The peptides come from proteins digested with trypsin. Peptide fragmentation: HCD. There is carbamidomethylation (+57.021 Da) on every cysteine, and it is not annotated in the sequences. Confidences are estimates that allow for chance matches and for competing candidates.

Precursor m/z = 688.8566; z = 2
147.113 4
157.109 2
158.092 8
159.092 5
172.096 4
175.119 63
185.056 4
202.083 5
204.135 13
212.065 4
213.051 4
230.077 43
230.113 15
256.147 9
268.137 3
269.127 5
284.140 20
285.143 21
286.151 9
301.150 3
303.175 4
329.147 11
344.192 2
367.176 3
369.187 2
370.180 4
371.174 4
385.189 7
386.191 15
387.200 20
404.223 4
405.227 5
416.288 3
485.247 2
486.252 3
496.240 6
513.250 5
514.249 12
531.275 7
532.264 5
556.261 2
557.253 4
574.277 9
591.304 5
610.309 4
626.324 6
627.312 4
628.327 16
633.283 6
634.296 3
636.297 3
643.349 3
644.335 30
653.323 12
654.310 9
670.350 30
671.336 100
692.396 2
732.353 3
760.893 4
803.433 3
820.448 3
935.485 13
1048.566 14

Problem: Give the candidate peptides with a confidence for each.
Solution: DNVLDQFELVGK (0.99)

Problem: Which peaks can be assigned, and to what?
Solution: 230.08 b2+, 1048.57 y9+, 935.49 y8+, 204.14 y2+, 329.15 b3+, 202.08 a2+, 147.11 y1+, 213.05 b2-NH3+, 557.25 b5+, 212.07 b2-H2O+, 416.29 y4+, 803.43 y7-NH3+, 820.45 y7+, 301.15 a3+, 692.40 y6+

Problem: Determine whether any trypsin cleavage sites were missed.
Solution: Missed cleavages: none.

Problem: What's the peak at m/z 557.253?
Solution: Assignment for m/z 557.253: b5+, i.e. the first 5 residues (DNVLD), charge 1+.

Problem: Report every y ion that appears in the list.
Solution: y1, y2, y4, y6, y7, y8 and y9.

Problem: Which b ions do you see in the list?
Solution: b2, b3 and b5.